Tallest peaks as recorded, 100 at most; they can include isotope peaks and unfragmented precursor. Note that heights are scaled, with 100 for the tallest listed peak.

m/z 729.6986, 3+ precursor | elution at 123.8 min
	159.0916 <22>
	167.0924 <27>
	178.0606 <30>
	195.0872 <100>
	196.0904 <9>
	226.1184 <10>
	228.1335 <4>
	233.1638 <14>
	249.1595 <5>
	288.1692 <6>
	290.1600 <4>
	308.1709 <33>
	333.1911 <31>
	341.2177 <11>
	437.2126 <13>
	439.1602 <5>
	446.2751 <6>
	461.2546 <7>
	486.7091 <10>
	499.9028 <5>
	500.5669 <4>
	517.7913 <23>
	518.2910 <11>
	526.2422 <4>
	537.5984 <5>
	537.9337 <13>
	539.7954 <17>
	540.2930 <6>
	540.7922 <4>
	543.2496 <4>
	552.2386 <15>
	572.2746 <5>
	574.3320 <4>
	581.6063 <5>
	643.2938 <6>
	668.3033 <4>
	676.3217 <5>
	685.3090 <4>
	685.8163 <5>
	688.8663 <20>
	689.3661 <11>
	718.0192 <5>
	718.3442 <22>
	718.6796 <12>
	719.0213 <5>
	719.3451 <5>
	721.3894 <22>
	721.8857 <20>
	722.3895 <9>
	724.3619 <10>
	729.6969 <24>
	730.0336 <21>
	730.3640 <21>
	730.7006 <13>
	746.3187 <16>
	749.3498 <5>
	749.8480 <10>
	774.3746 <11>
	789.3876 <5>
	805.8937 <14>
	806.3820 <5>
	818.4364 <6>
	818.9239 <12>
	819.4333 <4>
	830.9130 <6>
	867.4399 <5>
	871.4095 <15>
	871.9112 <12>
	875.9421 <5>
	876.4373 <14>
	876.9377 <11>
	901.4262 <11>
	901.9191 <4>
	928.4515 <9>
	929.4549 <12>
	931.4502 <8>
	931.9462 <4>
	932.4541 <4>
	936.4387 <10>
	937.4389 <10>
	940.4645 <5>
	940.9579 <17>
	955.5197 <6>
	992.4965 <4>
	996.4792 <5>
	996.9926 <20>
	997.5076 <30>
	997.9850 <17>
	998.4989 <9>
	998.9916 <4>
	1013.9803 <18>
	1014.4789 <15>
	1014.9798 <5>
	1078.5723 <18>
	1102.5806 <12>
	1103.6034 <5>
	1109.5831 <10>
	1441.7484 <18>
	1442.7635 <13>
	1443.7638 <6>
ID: GHLEN(+0.98)GHPELFHQLMLWK - 99%
PTMs: deamidation on N5; Calculated mass: 2186.0731 Da; Error: +0.4 ppm; Explained intensity: 50%; Protein: Gem-associated protein 5 (GEMIN5, Q8TEQ6); Position in protein: 912-929; Taxon: Homo sapiens; Measured neutral mass: 2186.074 Da
Interpreted peaks: y2 at 333.19, y3 at 446.28, y7 at 955.52, y8 at 1102.58, y11 at 1441.75, y11++ at 721.39, y13++ at 818.44, y14++ at 875.94, y15++ at 940.46, y16++ at 996.99, b2 at 195.09, b3 at 308.17, b4 at 437.21, b5 at 552.24, b7 at 746.32, b9++ at 486.71, b10++ at 543.25, b12++ at 685.31, b13++ at 749.35, b14++ at 805.89, b15++ at 871.41, y14-NH3++ at 867.44, y15-H2O++ at 931.45, b3-H2O at 290.16, b12-H2O++ at 676.32, a2 at 167.09, parent+++ at 729.70, immonium W at 159.09, b2 isotope at 196.09, b12++ isotope at 685.82, y11++ isotope at 721.89, y11++ 2nd isotope at 722.39, parent+++ isotope at 730.03, parent+++ 2nd isotope at 730.36, parent+++ 3rd isotope at 730.70, b15++ isotope at 871.91, y15-H2O++ isotope at 931.95, y15-H2O++ 2nd isotope at 932.45, y11 isotope at 1442.76, y11 2nd isotope at 1443.76

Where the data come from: Derived from Homo sapiens. Nuclear extracts incubated with immobilised DNA baits; on-bead digestion, direct dimethyl labeling (forward/reverse swap) or label-free; nuclear proteomes by FASP with SAX fractionation and UPS2 spike-in; Q Exactive LC-MS/MS. Sample conditions: strain: K562; treatment: none (nuclear proteome); extract: nuclear extract, FASP digest; method: label-free, SAX fractionation; fraction: SAX pH 4. Proteins were cut into peptides with trypsin. Tandem mass spectra were obtained by HCD.